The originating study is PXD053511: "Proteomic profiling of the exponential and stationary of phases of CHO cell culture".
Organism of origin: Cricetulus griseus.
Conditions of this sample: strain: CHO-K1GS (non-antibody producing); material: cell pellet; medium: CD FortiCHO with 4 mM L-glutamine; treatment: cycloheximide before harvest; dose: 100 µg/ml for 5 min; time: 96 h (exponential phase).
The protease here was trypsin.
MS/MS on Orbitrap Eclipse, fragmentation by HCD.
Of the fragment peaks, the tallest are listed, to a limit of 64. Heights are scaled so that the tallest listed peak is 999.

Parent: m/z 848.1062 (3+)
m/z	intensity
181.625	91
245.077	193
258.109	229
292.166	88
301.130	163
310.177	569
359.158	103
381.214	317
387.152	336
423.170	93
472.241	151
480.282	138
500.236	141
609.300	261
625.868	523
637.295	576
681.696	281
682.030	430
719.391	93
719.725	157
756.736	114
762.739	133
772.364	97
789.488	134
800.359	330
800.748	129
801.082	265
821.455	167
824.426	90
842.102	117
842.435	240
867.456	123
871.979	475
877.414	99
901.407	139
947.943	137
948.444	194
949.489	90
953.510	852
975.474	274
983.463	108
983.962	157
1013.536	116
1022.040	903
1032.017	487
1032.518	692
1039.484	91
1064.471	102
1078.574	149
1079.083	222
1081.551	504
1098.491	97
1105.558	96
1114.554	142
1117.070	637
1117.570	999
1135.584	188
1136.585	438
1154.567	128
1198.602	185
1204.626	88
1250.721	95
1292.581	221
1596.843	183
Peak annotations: y2 +YK = 310.177; y3 +A = 381.214; y4 +V = 480.282; y7 +PVI = 789.488; y11 = 1250.721; y11++ = 625.868; y14++ +YLD = 821.455; y15++ +T = 871.979; y16++ +Y = 953.510; y17++ +H = 1022.040; y18++ +L = 1078.574; y20+++ +DE = 800.748; y21+++ +A = 824.426; b3 +AAD = 258.109; b4 +E = 387.152; b5 +L = 500.236; b6 +H = 637.295; b7 +Y = 800.359; b8 +T = 901.407; b9 +Y = 1064.471; b11 +LD = 1292.581; b15++ = 877.414; b17++ +PV = 975.474; b18++ +I = 1032.017; b19++ +V = 1081.551; b20++ +A = 1117.070; b21++ +Y = 1198.602; y2-H2O = 292.166; y17-NH3++ = 1013.536; a4 = 359.158; a5 = 472.241; a6 = 609.300; a7 = 772.364; prec-H2O+++ = 842.102; prec-NH3+++ = 842.435; internal DE = 245.077; internal HY = 301.130; y20+++ isotope = 801.082; b18++ isotope = 1032.518; y18++ isotope = 1079.083; b20++ isotope = 1117.570
Candidates:
1) AADELHYTYLDTFGRPVIVAYK, probability 0.99
Modified residues: none
Theoretical neutral mass: 2541.2904 Da
Matched intensity: 77%
Backbone bonds with an ion: 16 of 21
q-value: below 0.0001
Species: Cricetulus griseus
Precursor neutral mass: 2541.297 Da
Order not fixed by the main ion series: L10-D11, T12-R15, P16-V17